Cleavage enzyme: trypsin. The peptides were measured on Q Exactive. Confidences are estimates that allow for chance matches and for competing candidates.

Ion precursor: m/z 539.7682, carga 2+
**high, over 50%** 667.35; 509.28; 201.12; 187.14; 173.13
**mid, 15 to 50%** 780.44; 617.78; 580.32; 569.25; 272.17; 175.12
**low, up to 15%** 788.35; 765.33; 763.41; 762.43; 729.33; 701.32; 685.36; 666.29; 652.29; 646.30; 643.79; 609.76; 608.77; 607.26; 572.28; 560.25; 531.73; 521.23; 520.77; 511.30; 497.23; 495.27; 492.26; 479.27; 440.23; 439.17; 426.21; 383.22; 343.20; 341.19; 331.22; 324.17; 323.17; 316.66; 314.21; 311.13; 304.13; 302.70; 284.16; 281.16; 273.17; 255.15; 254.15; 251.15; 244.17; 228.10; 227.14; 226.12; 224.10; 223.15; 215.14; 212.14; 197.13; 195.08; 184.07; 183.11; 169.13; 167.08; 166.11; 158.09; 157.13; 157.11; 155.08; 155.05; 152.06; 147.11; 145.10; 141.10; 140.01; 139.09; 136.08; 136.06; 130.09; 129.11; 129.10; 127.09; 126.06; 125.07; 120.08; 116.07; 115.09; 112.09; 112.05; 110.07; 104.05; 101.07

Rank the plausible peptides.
{"SLLSAPAS(+79.97)PR": "almost certain"}

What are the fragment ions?
112.09 immonium R-NH3
129.11 immonium R
157.11 y1-H2O
158.09 y1-NH3
173.13 a2
175.12 y1
183.11 b2-H2O
201.12 b2
255.15 y2-NH3
272.17 y2
304.13 y5^2
314.21 b3
383.22 b4-H2O
439.17 y3
509.28 y5-H3PO4
580.32 y6-H3PO4
607.26 y5
667.35 y7-H3PO4
765.33 y7
780.44 y8-H3PO4